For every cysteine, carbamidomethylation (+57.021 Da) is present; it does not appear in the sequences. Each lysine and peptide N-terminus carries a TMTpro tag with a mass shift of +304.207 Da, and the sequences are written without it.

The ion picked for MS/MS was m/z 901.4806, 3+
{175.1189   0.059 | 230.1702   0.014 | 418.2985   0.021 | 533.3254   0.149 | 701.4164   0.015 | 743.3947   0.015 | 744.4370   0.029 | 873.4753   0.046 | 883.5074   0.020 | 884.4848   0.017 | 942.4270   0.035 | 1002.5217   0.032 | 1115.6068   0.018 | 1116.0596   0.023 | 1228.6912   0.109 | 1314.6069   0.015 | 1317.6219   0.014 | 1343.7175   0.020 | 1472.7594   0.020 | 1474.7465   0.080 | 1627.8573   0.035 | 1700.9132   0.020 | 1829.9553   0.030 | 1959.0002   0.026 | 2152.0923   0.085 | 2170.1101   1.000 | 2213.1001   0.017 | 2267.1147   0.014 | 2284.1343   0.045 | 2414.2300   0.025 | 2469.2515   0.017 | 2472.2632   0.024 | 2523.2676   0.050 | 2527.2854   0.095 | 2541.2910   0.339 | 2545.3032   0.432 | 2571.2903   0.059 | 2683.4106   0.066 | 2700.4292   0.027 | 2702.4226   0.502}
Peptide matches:
1. LDPAQSASREN(+0.98)LLEEQGSIALR (prob. 0.99)
Modified residues: deamidation on N11
Calculated mass: 2701.4207 Da
Share of listed intensity explained: 63%
Cleavages seen: 12 of 21
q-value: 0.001
Residues whose order the peaks leave open: P3-A4, Q5-R9, Q16-S18, I19-L21
Peak identities: y20 at 2170.1101 | prec at 2702.4226 | b2 at 533.3254 | y11 at 1228.6912 | y20-H2O at 2152.0923 | b11 at 1474.7465 | y1 at 175.1189 | y8 at 873.4753 | y9 at 1002.5217 | b14 at 1829.9553 | y7 at 744.4370 | b15 at 1959.0002 | b18^2+ at 1116.0596 | b1 at 418.2985 | y13 at 1472.7594 | y12 at 1343.7175 | b13 at 1700.9132 | y10 at 1115.6068 | b18-H2O at 2213.1001 | b4 at 701.4164 | y21-H2O at 2267.1147

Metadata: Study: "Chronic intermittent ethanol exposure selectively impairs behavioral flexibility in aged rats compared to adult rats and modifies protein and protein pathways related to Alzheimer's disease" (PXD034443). The sample derives from Rattus norvegicus. Sample conditions: material: hippocampus; time: aged (70 weeks old at start); tmt mix: ethanol gavage and water gavage rats; fraction: 14. The protease used was trypsin. The spectra were recorded on Q Exactive HF.